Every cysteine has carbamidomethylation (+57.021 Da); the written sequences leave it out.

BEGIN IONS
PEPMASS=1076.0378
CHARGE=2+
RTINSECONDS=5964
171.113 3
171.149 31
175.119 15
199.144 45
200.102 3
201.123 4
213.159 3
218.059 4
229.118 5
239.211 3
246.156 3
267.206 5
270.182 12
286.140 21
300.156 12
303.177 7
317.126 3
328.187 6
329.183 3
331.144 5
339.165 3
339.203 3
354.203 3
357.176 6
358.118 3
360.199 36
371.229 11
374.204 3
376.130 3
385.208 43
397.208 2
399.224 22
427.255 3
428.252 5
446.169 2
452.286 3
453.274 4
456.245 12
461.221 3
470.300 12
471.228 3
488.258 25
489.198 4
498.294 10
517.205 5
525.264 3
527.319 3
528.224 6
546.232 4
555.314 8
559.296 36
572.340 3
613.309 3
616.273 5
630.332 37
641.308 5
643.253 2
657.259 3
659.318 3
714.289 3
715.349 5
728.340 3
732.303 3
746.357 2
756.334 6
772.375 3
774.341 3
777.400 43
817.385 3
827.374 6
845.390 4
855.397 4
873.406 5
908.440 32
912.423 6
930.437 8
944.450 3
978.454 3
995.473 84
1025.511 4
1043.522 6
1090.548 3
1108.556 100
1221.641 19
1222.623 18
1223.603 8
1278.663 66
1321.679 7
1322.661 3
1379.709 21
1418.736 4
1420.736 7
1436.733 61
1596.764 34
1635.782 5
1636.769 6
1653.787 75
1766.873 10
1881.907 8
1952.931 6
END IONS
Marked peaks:
175.119 y1 +R
246.156 y2 +A
303.177 y3 +G
360.199 y4 +G
488.258 y5 +Q
559.296 y6 +A
630.332 y7 +A
777.400 y8 +F
908.440 y9 +M
995.473 y10 +S
1108.556 y11 +L
1221.641 y12 +I
1278.663 y13 +G
1379.709 y14 +T
1436.733 y15 +G
1596.764 y16 +C
1653.787 y17 +G
1766.873 y18 +L
1881.907 y19 +D
1952.931 y20 +A
199.144 b2 +VV
270.182 b3 +A
385.208 b4 +D
498.294 b5 +L
555.314 b6 +G
715.349 b7 +C
873.406 b9 +GT
930.437 b10 +G
1043.522 b11 +I
471.228 y5-NH3
613.309 y7-NH3
978.454 y10-NH3
1090.548 y11-H2O
1635.782 y17-H2O
1636.769 y17-NH3
855.397 b9-H2O
912.423 b10-H2O
1025.511 b11-H2O
171.149 a2
470.300 a5
527.319 a6
171.113 internal-VA
200.102 internal-AQ
201.123 internal-LS
218.059 internal-GC
229.118 internal-DL
286.140 internal-VAD
300.156 internal-ADL
329.183 internal-GTGI
331.144 internal-LGC
357.176 internal-ADLG
371.229 internal-GILS
376.130 internal-GCGT
399.224 internal-VADL
446.169 internal-DLGC
Best hit: VVADLGCGTGILSMFAAQGGAR
Probability: 99%
Close rivals: none in contention
Modified residues: only the fixed ones
Theoretical neutral mass: 2150.0612 Da
Mass error: -0.1 ppm
Share of listed intensity explained: 84%
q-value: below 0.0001
Source protein: Protein arginine N-methyltransferase domain-containing protein (MXAN_4412, Q1D440)
Position in protein: 160-181

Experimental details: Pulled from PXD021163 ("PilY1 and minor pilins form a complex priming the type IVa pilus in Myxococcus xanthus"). Sample source (organism): Myxococcus xanthus DK 1622. The sample: strain: DK1622 derivative. Proteolysis was carried out with trypsin. Data acquired on Q Exactive.